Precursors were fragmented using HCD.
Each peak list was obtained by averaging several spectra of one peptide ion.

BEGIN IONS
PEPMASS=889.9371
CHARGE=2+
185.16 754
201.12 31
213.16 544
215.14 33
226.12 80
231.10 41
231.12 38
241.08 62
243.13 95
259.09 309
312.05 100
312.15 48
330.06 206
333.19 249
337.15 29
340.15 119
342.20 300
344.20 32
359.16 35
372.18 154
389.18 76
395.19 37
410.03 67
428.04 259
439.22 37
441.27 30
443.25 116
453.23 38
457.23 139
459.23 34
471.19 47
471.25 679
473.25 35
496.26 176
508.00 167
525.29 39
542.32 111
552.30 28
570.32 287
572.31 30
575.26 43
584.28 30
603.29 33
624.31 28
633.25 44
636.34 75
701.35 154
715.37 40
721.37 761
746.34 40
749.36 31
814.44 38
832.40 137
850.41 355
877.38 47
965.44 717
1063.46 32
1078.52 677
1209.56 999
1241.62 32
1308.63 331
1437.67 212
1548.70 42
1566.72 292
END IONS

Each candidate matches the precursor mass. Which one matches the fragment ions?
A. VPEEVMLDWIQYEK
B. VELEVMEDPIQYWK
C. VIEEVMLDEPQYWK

C, namely VIEEVMLDEPQYWK.

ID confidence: 0.99
Fragment ions: 333.19 -> y2; 496.26 -> y3; 624.31 -> y4; 721.37 -> y5; 850.41 -> y6; 965.44 -> y7; 1078.52 -> y8; 1209.56 -> y9; 1308.63 -> y10; 1437.67 -> y11; 1566.72 -> y12; 213.16 -> b2; 342.20 -> b3; 471.25 -> b4; 570.32 -> b5; 701.35 -> b6; 814.44 -> b7; 832.40 -> y6-H2O; 1548.70 -> y12-H2O; 453.23 -> b4-H2O; 552.30 -> b5-H2O; 185.16 -> a2; 443.25 -> a4; 542.32 -> a5; 215.14 -> IE-CO internal; 226.12 -> PQ internal; 231.10 -> EE-CO internal; 231.12 -> VM internal; 241.08 -> EE-H2O internal; 243.13 -> IE internal; 259.09 -> EE internal; 344.20 -> VML internal; 372.18 -> IEE internal; 389.18 -> PQY internal; 459.23 -> VMLD internal; 473.25 -> EVML internal; 575.26 -> PQYW internal